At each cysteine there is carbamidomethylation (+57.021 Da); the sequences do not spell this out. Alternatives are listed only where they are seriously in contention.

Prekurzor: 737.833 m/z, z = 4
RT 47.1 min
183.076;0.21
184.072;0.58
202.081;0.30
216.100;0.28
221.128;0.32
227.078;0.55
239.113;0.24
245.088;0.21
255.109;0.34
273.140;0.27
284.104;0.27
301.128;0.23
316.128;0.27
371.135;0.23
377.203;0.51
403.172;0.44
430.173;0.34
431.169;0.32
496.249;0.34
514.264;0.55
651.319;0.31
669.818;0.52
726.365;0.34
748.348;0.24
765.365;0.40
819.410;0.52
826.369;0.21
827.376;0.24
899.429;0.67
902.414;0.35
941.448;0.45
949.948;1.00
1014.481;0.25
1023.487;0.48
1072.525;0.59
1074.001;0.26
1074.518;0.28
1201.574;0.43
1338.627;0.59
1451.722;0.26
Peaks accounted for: 377.203: y3 +TEK; 514.264: y4 +H; 651.319: y5 +H; 765.365: y6 +N; 902.414: y7 +H; 1072.525: y9 +GL; 1201.574: y10 +E; 1338.627: y11 +H; 669.818: y11^2; 1451.722: y12 +L; 726.365: y12^2; 819.410: y14^2 +SV; 899.429: y15^2 +C; 949.948: y16^2 +T; 1023.487: y17^2 +F; 1074.001: y18^2 +T; 245.088: b2 +[+43.0058]-SN; 431.169: b3 +W; 496.249: y4-H2O; 748.348: y6-NH3; 941.448: y16-NH3^2; 1014.481: y17-H2O^2; 227.078: b2-H2O; 403.172: a3; 216.100: internal-NT; 239.113: internal-HT; 301.128: internal-NW; 316.128: internal-WE; 430.173: internal-NWE
Sequence: [+43.0058]-SNWEAGNTFTCSVLHEGLHNHHTEK [85%]
PTMs: carbamylation on the N-terminus
Calculated monoisotopic mass: 2947.3056 Da
Intensity explained: 79%
Bonds covered: 16 of 24
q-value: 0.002
Measured neutral mass: 2947.303 Da
Residues the ladder does not order: S1-N2, E4-N7, S12-V13, G17-L18, T23-K25

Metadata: Sample species: Homo sapiens. Sample details: strain: HUDEP-2. Digestion of the proteins employed trypsin. Setup: Q Exactive, HCD.